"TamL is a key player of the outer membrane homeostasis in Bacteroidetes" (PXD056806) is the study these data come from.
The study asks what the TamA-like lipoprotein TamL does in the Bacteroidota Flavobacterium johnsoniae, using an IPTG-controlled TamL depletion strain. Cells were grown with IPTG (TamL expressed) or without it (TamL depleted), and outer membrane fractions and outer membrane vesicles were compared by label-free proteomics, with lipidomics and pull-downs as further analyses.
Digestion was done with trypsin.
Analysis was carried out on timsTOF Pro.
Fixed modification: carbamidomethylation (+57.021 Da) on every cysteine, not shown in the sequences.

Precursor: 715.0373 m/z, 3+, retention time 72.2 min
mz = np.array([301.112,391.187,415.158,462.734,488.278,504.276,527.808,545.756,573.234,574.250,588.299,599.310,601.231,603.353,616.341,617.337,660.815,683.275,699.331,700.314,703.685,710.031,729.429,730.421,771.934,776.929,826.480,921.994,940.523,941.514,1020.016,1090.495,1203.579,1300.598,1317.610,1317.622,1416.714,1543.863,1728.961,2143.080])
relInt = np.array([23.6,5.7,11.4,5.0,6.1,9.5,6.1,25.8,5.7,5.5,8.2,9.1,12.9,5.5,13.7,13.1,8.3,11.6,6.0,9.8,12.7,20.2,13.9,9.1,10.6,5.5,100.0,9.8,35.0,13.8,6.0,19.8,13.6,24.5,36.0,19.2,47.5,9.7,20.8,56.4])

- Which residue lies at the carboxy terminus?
  Lysine, symbol K.

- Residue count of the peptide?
  Number of residues: 18.

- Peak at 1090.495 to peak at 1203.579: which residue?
  Peak-to-peak difference 113.084; matches leucine or isoleucine (L/I), residue mass 113.084.

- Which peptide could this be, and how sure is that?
  NDANWVKFDINPIQNNIK, near certain, 99%

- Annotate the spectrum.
  488.28 y4; 616.34 y5 +Q; 729.43 y6 +I; 826.48 y7 +P; 940.52 y8 +N; 771.93 y13(2+); 1728.96 y14 +W; 921.99 y15(2+) +N; 301.11 b3 +NDA; 415.16 b4 +N; 601.23 b5 +W; 700.31 b6 +V; 1090.50 b9 +KFD; 545.76 b9(2+); 1203.58 b10 +I; 1317.62 b11 +N; 599.31 y5-17; 683.28 b6-17; 1300.60 b11-17; 699.33 b12-17(2+)

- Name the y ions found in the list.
  y4, y5, y6, y7, y8, y13, y14 and y15.

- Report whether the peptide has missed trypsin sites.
  1 found, after K7.